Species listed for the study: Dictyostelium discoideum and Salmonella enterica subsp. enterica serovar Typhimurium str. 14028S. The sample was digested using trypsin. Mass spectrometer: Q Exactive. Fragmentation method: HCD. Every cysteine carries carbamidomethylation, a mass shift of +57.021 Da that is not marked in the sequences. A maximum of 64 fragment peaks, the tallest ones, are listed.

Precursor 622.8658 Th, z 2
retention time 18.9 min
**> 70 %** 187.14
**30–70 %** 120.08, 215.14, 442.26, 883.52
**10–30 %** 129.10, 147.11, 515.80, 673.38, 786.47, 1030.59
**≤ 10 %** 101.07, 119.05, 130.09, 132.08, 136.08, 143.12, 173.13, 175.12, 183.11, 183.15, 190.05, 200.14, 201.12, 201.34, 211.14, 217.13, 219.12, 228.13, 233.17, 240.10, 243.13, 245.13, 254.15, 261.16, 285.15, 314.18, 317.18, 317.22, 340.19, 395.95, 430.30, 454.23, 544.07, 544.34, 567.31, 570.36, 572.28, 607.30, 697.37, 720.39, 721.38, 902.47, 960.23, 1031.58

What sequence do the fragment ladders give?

Given a precursor m/z of 622.8658 and a charge of 2+, the neutral mass equals 1243.717 Da.

y series | from C-terminus | start H2O + H+ (19.018):
y1 147.11: +128.09 = K
y3 317.22: +170.11 = tentatively A + V, or G + L/I, order unknown
y4 430.30: +113.08 = L/I
y5 544.34: +114.04 = N
y6 673.38: +129.04 = E
y7 786.47: +113.09 = L/I
y8 883.52: +97.05 = P
y9 1030.59: +147.07 = F
Spacing between the final y ion and MH+: 214.13 = tentatively L/I + T, order unknown

What the steps support is [gap 214.13]FPLENL[gap 170.11]K; they leave the rest open. L is written for L/I.

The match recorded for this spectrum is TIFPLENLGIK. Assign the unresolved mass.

The gap of 214.13 is TI, calculated 214.132.
The gap of 170.11 is GI, calculated 170.106.
Total: 1243.718 Da calculated, 1243.717 Da from the precursor.

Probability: 99%
Peak annotations: imm F = 120.08 | y1-18 = 129.10 | y1-17 = 130.09 | y1 = 147.11 | internal PL-28 = 183.15 | a2 = 187.14 | internal NL-28 = 200.14 | internal PL = 211.14 | b2 = 215.14 | internal FP-28 = 217.13 | internal NL = 228.13 | internal IF-28 = 233.17 | internal LE = 243.13 | internal FP = 245.13 | internal IF = 261.16 | internal NLG = 285.15 | y3 = 317.22 | internal PLE = 340.19 | y4 = 430.30 | y8(2+) = 442.26 | internal PLEN = 454.23 | y9(2+) = 515.80 | y5 = 544.34 | internal PLENL = 567.31 | y6 = 673.38 | y7 = 786.47 | y8 = 883.52 | y9 = 1030.59